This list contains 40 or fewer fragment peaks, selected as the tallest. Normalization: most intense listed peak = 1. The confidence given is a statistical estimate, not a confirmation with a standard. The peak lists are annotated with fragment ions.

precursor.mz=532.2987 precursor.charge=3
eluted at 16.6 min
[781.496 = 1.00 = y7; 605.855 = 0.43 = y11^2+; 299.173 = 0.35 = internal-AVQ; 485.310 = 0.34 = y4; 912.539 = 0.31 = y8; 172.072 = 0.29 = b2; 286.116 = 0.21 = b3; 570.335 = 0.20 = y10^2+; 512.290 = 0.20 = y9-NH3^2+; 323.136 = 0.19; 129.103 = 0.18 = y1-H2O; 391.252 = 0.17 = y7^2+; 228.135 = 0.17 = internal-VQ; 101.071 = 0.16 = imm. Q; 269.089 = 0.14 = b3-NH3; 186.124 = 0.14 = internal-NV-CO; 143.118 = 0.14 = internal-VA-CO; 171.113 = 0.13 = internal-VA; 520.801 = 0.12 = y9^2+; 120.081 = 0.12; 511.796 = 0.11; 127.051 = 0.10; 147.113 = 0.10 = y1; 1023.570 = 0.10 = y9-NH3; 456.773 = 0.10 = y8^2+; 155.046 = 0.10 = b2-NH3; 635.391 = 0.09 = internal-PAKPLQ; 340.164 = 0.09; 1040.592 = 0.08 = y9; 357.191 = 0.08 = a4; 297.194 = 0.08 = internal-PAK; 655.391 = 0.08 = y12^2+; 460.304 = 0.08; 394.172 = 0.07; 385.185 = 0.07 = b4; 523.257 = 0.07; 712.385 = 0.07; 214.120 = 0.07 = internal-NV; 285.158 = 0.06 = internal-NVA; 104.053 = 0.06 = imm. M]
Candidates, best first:
1. GNNVAVQMPAKPLQK (confidence 99%)
Modified residues: none
Formula: C69H119N21O20S
Calculated mass: 1593.8661 Da
Precursor error: +5.1 ppm
Share of listed intensity explained: 87%
Cleavages seen: 9 of 14
Species: Nitratidesulfovibrio vulgaris
Observed mass: 1593.874 Da
Order not shown by the fragments: G1-N2, P9-K11, P12-Q14

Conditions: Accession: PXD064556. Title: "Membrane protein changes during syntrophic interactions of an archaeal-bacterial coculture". The study covers Nitratidesulfovibrio vulgaris str. Hildenborough and Methanococcus maripaludis S2. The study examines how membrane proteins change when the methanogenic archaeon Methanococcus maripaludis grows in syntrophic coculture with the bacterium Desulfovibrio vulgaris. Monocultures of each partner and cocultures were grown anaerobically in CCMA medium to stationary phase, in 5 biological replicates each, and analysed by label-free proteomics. Experimental condition: material: whole cells; medium: CCMA medium, anaerobic, 37 °C; time: stationary phase. enzyme=trypsin. Fragmentation by HCD; spectra measured on Orbitrap Exploris 480.